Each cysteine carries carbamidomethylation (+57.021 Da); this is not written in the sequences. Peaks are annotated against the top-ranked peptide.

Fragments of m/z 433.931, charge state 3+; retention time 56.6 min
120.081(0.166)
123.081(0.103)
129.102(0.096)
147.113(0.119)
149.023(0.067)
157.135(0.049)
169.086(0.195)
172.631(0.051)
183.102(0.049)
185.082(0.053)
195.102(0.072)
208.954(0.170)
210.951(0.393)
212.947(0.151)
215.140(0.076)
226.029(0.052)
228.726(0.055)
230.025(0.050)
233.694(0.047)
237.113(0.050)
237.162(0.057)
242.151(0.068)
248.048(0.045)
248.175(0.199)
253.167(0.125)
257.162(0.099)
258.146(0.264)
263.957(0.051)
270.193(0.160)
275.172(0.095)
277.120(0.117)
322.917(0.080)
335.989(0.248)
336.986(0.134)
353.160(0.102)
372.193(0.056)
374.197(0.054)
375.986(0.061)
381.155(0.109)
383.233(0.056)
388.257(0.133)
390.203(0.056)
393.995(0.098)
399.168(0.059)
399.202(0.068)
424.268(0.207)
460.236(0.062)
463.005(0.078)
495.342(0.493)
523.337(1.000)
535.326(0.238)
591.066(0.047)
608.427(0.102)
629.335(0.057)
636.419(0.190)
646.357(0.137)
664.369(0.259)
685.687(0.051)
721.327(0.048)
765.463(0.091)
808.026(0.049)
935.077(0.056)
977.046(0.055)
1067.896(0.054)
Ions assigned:
m/z 523.337: b5
m/z 495.342: a5
m/z 258.146: y2-NH3
m/z 664.369: y5
m/z 535.326: y4
m/z 424.268: b4
m/z 636.419: b6
m/z 120.081: imm. F
m/z 270.193: b2
m/z 646.357: y5-H2O
m/z 388.257: y3
m/z 253.167: b2-NH3
m/z 147.113: y1
m/z 277.120: internal-EF
m/z 608.427: a6
m/z 257.162: y2-H2O
m/z 129.102: y1-H2O
m/z 275.172: y2
m/z 765.463: b7
m/z 242.151: internal-LQ
m/z 390.203: internal-IEF
m/z 383.233: b7++
m/z 372.193: internal-IEF-H2O
Top hit: LRPGVIEFLQK
Reliability: 0.99
Not ruled out: none
Mods: none
Formula: C61H102N16O15
Calculated monoisotopic mass: 1298.7711 Da
Explained intensity: 55%
From protein: protein-serine/threonine phosphatase (PBANKA_1211100, A0A509AN84)
Position in protein: 438-448
Species: Plasmodium berghei
Measured neutral mass: 1298.771 Da

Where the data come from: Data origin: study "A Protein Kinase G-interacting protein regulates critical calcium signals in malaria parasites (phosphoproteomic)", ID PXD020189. Origin (species): Plasmodium berghei ANKA. Sample details: strain: ANKA. The peptides result from digestion with trypsin. Instrument = Orbitrap Fusion Lumos.